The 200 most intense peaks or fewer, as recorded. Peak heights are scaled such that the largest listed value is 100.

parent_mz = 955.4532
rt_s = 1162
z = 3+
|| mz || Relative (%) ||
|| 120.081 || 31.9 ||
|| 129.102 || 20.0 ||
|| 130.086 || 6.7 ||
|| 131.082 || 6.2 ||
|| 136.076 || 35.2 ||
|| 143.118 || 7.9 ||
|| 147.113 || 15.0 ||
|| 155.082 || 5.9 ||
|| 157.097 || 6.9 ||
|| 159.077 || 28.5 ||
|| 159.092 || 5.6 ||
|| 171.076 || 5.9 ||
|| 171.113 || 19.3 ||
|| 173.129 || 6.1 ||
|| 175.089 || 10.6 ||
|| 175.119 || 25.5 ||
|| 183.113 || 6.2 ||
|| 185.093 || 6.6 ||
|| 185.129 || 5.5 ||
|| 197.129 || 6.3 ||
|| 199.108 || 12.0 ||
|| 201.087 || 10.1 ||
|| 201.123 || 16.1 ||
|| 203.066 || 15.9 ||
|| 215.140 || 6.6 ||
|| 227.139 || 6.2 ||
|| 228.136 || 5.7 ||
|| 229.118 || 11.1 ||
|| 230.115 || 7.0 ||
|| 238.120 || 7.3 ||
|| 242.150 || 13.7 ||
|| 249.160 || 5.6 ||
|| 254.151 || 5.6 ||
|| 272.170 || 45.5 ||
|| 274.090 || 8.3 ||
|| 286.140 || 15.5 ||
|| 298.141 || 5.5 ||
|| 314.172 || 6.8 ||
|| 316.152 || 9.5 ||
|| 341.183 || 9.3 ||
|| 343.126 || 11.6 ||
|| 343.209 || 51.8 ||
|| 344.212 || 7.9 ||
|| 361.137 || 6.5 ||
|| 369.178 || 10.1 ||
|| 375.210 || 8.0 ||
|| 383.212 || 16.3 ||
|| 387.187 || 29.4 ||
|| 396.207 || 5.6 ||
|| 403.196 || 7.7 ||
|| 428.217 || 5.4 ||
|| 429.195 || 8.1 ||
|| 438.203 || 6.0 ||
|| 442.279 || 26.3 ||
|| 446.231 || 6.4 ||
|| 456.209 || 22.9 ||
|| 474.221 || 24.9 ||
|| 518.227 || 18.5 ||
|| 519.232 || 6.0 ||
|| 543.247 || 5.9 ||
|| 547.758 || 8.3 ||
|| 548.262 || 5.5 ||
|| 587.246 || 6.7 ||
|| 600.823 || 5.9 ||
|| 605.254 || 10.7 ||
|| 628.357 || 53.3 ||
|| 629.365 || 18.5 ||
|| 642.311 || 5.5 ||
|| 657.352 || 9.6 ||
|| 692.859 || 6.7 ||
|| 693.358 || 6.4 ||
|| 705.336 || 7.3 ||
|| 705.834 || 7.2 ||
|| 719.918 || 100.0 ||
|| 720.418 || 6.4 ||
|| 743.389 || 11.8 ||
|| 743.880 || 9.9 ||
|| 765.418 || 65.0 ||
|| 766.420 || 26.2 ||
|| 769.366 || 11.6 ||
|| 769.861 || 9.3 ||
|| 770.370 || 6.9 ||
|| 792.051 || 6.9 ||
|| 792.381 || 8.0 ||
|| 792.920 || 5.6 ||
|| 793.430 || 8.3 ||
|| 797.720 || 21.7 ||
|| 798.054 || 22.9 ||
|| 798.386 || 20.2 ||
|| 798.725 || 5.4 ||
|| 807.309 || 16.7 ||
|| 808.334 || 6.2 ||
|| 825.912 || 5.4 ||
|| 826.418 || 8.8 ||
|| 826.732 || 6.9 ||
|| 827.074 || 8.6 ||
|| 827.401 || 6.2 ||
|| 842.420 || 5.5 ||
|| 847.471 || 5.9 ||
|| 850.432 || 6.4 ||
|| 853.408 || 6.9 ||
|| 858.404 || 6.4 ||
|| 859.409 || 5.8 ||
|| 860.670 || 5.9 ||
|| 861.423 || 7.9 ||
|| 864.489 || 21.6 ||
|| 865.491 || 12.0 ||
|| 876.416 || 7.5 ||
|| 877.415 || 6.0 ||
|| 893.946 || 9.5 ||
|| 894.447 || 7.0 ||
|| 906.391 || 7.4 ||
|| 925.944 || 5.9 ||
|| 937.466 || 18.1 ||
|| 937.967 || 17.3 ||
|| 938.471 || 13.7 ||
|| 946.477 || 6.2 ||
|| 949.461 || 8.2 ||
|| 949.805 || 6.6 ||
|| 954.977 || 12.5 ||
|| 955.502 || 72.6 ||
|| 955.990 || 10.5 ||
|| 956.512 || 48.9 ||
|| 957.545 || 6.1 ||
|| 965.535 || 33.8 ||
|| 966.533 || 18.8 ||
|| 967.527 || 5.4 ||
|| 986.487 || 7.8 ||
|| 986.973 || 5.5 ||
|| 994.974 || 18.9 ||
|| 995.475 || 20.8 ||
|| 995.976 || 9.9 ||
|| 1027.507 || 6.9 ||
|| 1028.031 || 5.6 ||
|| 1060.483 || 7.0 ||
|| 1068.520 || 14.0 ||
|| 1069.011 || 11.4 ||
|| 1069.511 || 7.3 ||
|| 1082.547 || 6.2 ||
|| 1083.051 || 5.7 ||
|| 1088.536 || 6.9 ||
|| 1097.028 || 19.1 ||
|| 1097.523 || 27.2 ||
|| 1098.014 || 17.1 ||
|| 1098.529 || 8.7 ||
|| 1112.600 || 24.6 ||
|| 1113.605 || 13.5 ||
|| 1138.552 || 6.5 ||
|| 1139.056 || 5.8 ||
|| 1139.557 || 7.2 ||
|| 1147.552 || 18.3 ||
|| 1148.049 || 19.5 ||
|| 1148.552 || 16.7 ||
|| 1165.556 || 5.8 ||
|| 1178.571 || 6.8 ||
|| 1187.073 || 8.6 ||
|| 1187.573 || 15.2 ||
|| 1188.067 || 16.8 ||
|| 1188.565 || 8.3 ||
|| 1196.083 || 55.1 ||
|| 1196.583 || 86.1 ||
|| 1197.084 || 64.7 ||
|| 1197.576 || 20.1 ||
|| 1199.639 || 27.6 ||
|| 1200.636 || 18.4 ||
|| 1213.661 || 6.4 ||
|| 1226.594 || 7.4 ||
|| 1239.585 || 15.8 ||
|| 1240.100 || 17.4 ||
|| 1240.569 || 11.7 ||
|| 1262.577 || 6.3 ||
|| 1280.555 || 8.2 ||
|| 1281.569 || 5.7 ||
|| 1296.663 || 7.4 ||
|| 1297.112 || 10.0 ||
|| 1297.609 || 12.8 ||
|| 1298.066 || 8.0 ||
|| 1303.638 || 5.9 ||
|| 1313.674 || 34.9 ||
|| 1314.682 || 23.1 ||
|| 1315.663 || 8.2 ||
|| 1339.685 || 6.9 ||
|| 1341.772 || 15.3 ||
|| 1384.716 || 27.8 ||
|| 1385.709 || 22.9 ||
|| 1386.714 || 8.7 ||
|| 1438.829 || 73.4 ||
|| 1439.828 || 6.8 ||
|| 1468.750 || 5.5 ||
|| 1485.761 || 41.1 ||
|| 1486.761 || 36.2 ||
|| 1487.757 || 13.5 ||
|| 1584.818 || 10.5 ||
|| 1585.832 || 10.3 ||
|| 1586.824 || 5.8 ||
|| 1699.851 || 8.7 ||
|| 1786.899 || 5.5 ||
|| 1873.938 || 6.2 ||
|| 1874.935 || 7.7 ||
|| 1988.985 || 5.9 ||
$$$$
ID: TGLDSPTGFDSSDVTANSFTVHWVAPR [very strong, 99%]
Chemical formula: C126H186N34O43
Precursor mass error: -1.2 ppm
Intensity explained: 62%
Stretches of unproven order: T1-G2, L3-D4
Peak assignments: 175.12 -> y1, 272.17 -> y2, 343.21 -> y3, 442.28 -> y4, 628.36 -> y5, 765.42 -> y6, 383.21 -> y6++, 864.49 -> y7, 965.54 -> y8, 1112.60 -> y9, 1199.64 -> y10, 1313.67 -> y11, 657.35 -> y11++, 1384.72 -> y12, 692.86 -> y12++, 1485.76 -> y13, 743.39 -> y13++, 1584.82 -> y14, 792.92 -> y14++, 1699.85 -> y15, 850.43 -> y15++, 1786.90 -> y16, 893.95 -> y16++, 1873.94 -> y17, 937.47 -> y17++, 1988.99 -> y18, 994.97 -> y18++, 1068.52 -> y19++, 1097.03 -> y20++, 1147.55 -> y21++, 1196.08 -> y22++, 1239.59 -> y23++, 159.08 -> b2, 387.19 -> b4, 474.22 -> b5, 876.42 -> b9, 1280.56 -> b13, 1297.11 -> b25++, 847.47 -> y7-NH3, 1296.66 -> y11-NH3, 1468.75 -> y13-NH3, 1138.55 -> y21-H2O++, 1187.07 -> y22-H2O++, 1187.57 -> y22-NH3++, 254.15 -> b3-H2O, 369.18 -> b4-H2O, 456.21 -> b5-H2O, 858.40 -> b9-H2O, 131.08 -> a2, 949.46 -> p-H2O+++, 143.12 -> int GL-CO, 157.10 -> int SP-CO, 171.11 -> int GL, 173.13 -> int VT-CO, 183.11 -> int VT-H2O, 185.09 -> int SP, 199.11 -> int PT, 201.12 -> int VT, 203.07 -> int DS, 229.12 -> int LD, 286.14 -> int GLD, 298.14 -> int LDS-H2O, 316.15 -> int LDS, 403.20 -> int PTGF, 518.23 -> int PTGFD, 605.25 -> int PTGFDS, 120.08 -> immonium F, 159.09 -> immonium W, 344.21 -> y3 iso1, 519.23 -> int PTGFD iso1, 629.37 -> y5 iso1, 693.36 -> y12++ iso1, 766.42 -> y6 iso1, 859.41 -> b9-H2O iso1, 865.49 -> y7 iso1, 877.42 -> b9 iso1, 894.45 -> y16++ iso1, 937.97 -> y17++ iso1, 938.47 -> y17++ iso2, 966.53 -> y8 iso1, 967.53 -> y8 iso2, 995.48 -> y18++ iso1, 995.98 -> y18++ iso2, 1097.52 -> y20++ iso1, 1113.61 -> y9 iso1, 1139.06 -> y21-H2O++ iso1, 1139.56 -> y21-H2O++ iso2, 1148.05 -> y21++ iso1, 1148.55 -> y21++ iso2, 1188.07 -> y22-NH3++ iso1, 1188.57 -> y22-NH3++ iso2, 1196.58 -> y22++ iso1, 1197.08 -> y22++ iso2, 1197.58 -> y22++ iso3, 1200.64 -> y10 iso1, 1281.57 -> b13 iso1, 1297.61 -> b25++ iso1, 1314.68 -> y11 iso1, 1385.71 -> y12 iso1, 1386.71 -> y12 iso2, 1486.76 -> y13 iso1, 1487.76 -> y13 iso2, 1585.83 -> y14 iso1, 1586.82 -> y14 iso2, 1874.94 -> y17 iso1

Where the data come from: Single run from the rat cardiomyoblast cell line H9c2, labelled GA. Recorded for this sample: strain: H9c2. Protein digestion was performed with trypsin. For these spectra the fragmentation method was HCD.